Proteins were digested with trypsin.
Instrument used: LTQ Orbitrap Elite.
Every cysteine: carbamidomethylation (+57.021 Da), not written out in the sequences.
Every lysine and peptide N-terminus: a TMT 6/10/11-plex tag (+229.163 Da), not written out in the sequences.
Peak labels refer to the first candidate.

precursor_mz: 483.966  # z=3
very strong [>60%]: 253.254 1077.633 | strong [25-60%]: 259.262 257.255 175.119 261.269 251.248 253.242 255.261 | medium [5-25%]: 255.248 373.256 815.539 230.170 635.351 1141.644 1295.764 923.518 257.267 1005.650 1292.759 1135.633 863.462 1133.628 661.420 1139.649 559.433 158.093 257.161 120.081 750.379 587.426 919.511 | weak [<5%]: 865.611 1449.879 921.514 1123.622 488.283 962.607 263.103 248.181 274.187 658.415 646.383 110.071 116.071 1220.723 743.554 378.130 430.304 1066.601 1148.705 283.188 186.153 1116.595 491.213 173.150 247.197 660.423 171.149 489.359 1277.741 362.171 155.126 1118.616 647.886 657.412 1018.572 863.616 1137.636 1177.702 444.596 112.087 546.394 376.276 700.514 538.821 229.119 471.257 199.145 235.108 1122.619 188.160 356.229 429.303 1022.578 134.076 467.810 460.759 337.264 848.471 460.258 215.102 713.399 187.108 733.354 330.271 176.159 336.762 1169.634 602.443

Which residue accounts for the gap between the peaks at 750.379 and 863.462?
The match is leucine or isoleucine (L/I): gap 113.083, residue mass 113.084.

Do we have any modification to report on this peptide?
Modifications to report: none.

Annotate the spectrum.
175.12,y1
274.19,y2
373.26,y3
488.28,y4
635.35,y5
750.38,y6
863.46,y7
587.43,b1
700.51,b2
815.54,b3
962.61,b4
1077.63,b5
158.09,y1-NH3
257.16,y2-NH3
356.23,y3-NH3
471.26,y4-NH3
733.35,y6-NH3
559.43,a1
1449.88,precursor
362.17,int. FDV
378.13,int. DFD
491.21,int. LDFD
112.09,immonium R-NH3
120.08,immonium F
230.17,whole tag

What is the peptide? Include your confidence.
KLDFDVVR - 0.99

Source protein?
Proteasome subunit beta (MGAL_10B066744, A0A8B6G181), residues 257 to 264.

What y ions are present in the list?
y1, y2, y3, y4, y5, y6 and y7.

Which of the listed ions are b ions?
b1, b2, b3, b4 and b5.

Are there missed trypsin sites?
Yes, 1: after K1.